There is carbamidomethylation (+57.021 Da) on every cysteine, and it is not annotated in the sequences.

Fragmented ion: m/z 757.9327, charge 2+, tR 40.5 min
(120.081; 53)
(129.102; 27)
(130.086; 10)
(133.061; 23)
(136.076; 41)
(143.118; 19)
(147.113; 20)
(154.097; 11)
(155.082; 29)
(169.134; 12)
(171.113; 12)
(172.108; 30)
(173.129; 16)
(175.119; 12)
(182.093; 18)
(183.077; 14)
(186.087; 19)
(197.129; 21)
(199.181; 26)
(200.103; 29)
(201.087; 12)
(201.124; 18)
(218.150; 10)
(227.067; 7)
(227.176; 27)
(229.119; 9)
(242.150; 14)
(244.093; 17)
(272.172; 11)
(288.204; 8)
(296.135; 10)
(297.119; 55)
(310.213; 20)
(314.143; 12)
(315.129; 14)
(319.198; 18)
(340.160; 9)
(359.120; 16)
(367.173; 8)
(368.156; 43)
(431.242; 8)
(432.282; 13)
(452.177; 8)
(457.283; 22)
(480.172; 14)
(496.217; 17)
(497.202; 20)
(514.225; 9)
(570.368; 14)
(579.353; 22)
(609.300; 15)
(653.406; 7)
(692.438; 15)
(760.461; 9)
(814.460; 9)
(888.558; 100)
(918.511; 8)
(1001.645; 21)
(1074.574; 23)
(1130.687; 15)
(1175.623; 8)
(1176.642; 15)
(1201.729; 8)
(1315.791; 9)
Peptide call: QANAEIPVIFLTAK (prob. 0.99)
Mods: none | Chemical formula: C70H115N17O20 | Monoisotopic mass: 1513.8504 Da | Share of listed intensity explained: 65% | Bonds covered: 11 of 13 | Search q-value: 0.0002 | Precursor neutral mass: 1513.851 Da | Order not shown by the fragments: Q1-A2, P7-V8
Peak identities: {"immonium F": 120.081, "y1-H2O": 129.102, "y1-NH3": 130.086, "y1": 147.113, "internal-PV-CO": 169.134, "a2": 172.108, "b2-H2O": 182.093, "b2-NH3": 183.077, "internal-AN": 186.087, "internal-PV": 197.129, "b2": 200.103, "internal-AE": 201.087, "y2-NH3": 201.124, "y2": 218.150, "b3-H2O": 296.135, "b3-NH3": 297.119, "internal-IPV": 310.213, "b3": 314.143, "internal-NAE": 315.129, "y3": 319.198, "b4-H2O": 367.173, "b4-NH3": 368.156, "y4": 432.282, "internal-PVIF": 457.283, "b5-H2O": 496.217, "b5-NH3": 497.202, "b5": 514.225, "internal-PVIFL": 570.368, "y5": 579.353, "b6-H2O": 609.300, "y6": 692.438, "y8": 888.558, "b9-H2O": 918.511, "y9": 1001.645, "y10": 1130.687, "y11": 1201.729}

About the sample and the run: Proteins were subjected to digestion with trypsin. How were the spectra acquired? On Q Exactive HF, using HCD.